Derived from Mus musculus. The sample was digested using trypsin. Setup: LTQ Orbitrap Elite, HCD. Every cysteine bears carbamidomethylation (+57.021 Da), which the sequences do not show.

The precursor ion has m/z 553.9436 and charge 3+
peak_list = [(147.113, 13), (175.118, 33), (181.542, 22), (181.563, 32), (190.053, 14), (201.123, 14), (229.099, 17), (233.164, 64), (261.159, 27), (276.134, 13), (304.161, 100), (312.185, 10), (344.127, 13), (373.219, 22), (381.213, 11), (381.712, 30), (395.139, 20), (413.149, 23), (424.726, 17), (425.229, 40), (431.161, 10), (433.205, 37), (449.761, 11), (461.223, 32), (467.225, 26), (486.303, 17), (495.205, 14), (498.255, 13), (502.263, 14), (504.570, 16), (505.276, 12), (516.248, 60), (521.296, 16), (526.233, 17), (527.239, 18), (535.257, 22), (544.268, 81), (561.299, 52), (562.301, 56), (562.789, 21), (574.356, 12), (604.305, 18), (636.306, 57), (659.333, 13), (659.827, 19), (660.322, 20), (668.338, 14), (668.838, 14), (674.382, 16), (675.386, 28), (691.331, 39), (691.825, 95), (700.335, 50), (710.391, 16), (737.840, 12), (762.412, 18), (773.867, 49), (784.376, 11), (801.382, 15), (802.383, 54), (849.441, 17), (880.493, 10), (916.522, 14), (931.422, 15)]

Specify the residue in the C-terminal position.
Arginine [R].

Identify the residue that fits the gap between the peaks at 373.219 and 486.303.
Delta = 113.084; match: leucine or isoleucine (L/I) (residue mass 113.084).

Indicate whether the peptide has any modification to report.
Yes, report oxidation on M4.

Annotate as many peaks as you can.
175.118 y1 +R; 373.219 y3 +TP; 486.303 y4 +I; 312.185 y5++ +H; 710.391 y6 +S; 880.493 y8 +GL; 505.276 y9++ +E; 562.789 y10++ +D; 636.306 y11++ +M[Oxidation]; 700.335 y12++ +Q; 467.225 y12+++; 773.867 y13++ +F; 516.248 y13+++; 261.159 b2 +IF; 604.305 y11-CH4SO++; 668.338 y12-CH4SO++; 691.331 y12-H2O++; 691.825 y12-NH3++; 233.164 a2; 668.838 y12-CH4SO++ M+1

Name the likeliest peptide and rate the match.
IFQM[Oxidation]DEGLSHITPR
Chance of being right: 0.99